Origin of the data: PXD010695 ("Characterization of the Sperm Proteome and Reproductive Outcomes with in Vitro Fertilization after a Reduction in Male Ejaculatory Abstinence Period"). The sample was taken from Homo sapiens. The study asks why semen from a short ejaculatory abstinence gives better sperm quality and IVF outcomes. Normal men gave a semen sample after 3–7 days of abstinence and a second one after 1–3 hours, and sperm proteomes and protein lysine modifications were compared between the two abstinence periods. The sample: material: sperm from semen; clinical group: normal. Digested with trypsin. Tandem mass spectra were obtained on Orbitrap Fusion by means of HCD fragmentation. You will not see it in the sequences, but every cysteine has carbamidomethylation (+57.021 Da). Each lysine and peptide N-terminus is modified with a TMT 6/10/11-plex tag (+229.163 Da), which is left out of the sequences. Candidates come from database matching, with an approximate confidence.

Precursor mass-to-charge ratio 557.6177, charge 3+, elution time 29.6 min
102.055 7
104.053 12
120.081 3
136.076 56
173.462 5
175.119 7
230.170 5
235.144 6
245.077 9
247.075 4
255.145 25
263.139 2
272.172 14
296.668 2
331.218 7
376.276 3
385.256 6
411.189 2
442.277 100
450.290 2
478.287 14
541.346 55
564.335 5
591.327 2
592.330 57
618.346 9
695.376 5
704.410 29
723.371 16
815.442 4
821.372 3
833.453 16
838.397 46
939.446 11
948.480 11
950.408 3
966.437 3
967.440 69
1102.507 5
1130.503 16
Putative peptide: TFNMDEYVGLPR
ID confidence: secure, 99%
Modifications: only the fixed ones; Precursor error: -1.4 ppm; Intensity explained: 96%; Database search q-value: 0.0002
Fragment matches:
m/z 442.277: y4
m/z 967.440: b6
m/z 592.330: b3
m/z 136.076: immonium Y
m/z 541.346: y5
m/z 838.397: b5
m/z 704.410: y6
m/z 255.145: y2-17
m/z 833.453: y7
m/z 723.371: b4
m/z 1130.503: b7
m/z 272.172: y2
m/z 478.287: b2
m/z 104.053: immonium M
m/z 948.480: y8
m/z 939.446: a6
m/z 245.077: internal DE
m/z 175.119: y1
m/z 102.055: immonium E
m/z 331.218: b1
m/z 235.144: internal YV-28
m/z 385.256: y3
m/z 1102.507: a7
m/z 695.376: a4
m/z 230.170: tag ion
m/z 564.335: a3
m/z 815.442: y7-18
m/z 247.075: internal MD
m/z 950.408: b6-17
m/z 821.372: b5-17
m/z 120.081: immonium F
m/z 263.139: internal YV
m/z 450.290: a2